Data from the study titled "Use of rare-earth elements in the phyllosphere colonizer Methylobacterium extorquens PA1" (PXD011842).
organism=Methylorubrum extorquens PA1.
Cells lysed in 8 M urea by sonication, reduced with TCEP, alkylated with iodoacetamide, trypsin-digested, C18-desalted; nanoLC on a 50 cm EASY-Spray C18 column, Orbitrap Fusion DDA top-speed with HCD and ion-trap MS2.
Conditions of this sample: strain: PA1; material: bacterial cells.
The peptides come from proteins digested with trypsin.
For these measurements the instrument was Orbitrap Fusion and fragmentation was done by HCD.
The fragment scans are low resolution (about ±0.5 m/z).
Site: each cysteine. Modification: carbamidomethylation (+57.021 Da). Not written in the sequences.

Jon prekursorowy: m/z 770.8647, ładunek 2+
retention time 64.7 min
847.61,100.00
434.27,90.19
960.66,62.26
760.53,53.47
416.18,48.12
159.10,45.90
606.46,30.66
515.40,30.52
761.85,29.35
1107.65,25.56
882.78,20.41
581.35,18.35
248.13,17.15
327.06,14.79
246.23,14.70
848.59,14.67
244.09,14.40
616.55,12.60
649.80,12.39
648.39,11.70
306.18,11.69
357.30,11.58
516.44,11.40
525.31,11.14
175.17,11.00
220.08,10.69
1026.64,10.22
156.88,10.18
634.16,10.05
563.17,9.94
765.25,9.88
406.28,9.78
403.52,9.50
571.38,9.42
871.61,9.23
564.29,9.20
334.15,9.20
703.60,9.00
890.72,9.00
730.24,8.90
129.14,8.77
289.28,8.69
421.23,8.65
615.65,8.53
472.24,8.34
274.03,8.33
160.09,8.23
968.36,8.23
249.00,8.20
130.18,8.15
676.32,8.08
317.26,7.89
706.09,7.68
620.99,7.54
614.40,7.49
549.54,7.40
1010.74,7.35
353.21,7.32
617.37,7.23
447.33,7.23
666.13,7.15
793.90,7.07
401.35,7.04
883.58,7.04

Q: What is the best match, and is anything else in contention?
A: CSWFLSGSTPTAAR
Confidence: 99%
Other contenders: none

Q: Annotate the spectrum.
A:
159.10 → imm W
175.17 → y1
246.23 → y2
248.13 → b2
317.26 → y3
401.35 → y4-NH3
406.28 → a3
416.18 → b3-H2O
434.27 → b3
515.40 → y5
516.44 → y5 13C
581.35 → b4
616.55 → y6
676.32 → b5-H2O
703.60 → y7
760.53 → y8
761.85 → prec-H2O^2
847.61 → y9
848.59 → y9 13C
960.66 → y10
1026.64 → b9
1107.65 → y11

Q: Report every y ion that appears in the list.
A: y1, y2, y3, y5, y6, y7, y8, y9, y10 and y11.

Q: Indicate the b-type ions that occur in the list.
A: b2, b3, b4 and b9.

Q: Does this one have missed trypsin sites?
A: Missed sites: 0.